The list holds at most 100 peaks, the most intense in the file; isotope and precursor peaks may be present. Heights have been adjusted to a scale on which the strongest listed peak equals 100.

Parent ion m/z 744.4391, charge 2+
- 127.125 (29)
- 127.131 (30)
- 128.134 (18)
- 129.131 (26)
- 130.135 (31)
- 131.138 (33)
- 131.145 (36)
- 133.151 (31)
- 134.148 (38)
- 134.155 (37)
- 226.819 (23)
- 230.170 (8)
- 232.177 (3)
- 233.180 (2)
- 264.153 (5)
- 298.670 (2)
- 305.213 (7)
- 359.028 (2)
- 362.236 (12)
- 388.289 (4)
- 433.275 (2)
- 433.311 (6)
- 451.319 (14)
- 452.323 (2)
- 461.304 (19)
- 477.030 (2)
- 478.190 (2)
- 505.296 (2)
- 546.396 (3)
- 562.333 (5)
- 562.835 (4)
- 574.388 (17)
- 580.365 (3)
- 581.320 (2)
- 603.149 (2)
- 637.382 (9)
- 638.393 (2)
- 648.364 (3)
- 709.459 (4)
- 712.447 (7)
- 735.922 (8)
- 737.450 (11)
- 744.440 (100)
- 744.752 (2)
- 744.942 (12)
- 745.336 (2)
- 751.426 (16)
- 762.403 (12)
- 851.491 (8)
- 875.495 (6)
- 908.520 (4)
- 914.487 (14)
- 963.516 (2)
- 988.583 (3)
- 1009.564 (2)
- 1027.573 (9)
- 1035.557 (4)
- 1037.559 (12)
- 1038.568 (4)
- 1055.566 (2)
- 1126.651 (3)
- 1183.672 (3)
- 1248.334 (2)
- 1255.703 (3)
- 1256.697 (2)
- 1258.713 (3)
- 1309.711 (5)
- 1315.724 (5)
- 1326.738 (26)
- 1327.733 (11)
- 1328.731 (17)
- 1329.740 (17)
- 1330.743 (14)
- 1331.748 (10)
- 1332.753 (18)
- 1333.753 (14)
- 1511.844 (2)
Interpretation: (+304.21)-GVLYNGEK(+304.21)
Confidence in the match: 99%
Modified residues: a TMTpro tag on the N-terminus and a TMTpro tag on K8 | Theoretical neutral mass: 1486.8641 Da | Precursor error: -0.3 ppm | Share of listed intensity explained: 70% | Backbone bonds with an ion: 7 of 7 | Organism: Bdellovibrio bacteriovorus | Order not fixed by the main ion series: none
Annotation: reporter (127.13); reporter (127.13); reporter (128.13); reporter (129.13); reporter (130.14); reporter (131.14); reporter (131.15); reporter (133.15); reporter (134.15); reporter (134.16); cleaved tag (305.21); b1 (362.24); a2 (433.31); y1 (451.32); y1 13C (452.32); b2 (461.30); a3 (546.40); b3 (574.39); y2 (580.37); y3 (637.38); a4 (709.46); prec-NH3²⁺ (735.92); b4 (737.45); prec²⁺ (744.44); prec²⁺ 13C (744.94); y4 (751.43); b5 (851.49); b6 (908.52); y5 (914.49); y6-H2O (1009.56); y6 (1027.57); b7 (1037.56); b7 13C (1038.57); y7 (1126.65)

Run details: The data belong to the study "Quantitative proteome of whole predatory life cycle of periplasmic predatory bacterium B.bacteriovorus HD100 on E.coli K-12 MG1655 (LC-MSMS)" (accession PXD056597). Organism of origin: Bdellovibrio bacteriovorus HD100. Conditions of this sample: strain: HD100 and K-12 MG1655; material: cell pellet; genotype: wild type; medium: Ca/HEPES buffer. Cleaved with trypsin. The instrument used was Orbitrap Fusion Lumos.